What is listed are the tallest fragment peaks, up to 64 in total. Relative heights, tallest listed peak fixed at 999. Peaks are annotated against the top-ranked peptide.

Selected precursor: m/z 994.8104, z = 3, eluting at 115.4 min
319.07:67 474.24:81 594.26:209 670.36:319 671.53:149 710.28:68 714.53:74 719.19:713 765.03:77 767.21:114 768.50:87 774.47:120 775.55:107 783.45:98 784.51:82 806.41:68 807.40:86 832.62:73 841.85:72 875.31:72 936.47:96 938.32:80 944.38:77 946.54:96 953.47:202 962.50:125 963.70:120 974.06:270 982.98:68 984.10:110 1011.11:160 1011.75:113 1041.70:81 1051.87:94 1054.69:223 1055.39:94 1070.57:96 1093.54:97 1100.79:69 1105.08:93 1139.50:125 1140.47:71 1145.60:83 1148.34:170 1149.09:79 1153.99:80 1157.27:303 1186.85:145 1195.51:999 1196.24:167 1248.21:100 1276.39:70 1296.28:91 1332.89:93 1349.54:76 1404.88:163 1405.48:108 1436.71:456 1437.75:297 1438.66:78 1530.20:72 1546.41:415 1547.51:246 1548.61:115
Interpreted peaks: 474.24 y4, 670.36 y6, 783.45 y7, 1139.50 y10, 1436.71 y13, 719.19 y13²⁺, 832.62 y15²⁺, 1011.11 y18²⁺, 1054.69 y19²⁺, 1195.51 y22²⁺, 1296.28 y24²⁺, 594.26 b4, 875.31 b7, 1546.41 b13, 1100.79 b19²⁺, 1157.27 b20²⁺, 1404.88 b25²⁺, 953.47 y17-H2O²⁺, 944.38 b8-H2O, 765.03 b13-H2O²⁺, 1405.48 a12, 962.50 y17²⁺ or b8, 671.53 y6 iso1, 1140.47 y10 iso1, 1437.75 y13 iso1, 1547.51 b13 iso1
Proposed peptides: {"C[Nethylmaleimide]YDSPPSSPEMNIPSLNNQLPVDAIR": "90%"}
Modifications: N-ethylmaleimide on C1
Elemental formula: C128H200N34O44S2
Calculated monoisotopic mass: 2981.3899 Da
Mass error: +6.5 ppm
Bonds covered: 11 of 25
From protein: Protein PALS2 (Pals2, Q9JLB0)
Measured neutral mass: 2981.409 Da

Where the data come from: This one is from Mus musculus. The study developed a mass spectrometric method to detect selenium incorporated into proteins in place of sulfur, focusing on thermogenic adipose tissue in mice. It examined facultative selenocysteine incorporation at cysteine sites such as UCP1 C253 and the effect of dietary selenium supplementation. The protease here was trypsin. The mass spectrometer used was LTQ Orbitrap Velos, with CID as the fragmentation method. Fragments were measured at unit resolution, so match them within 0.5 m/z.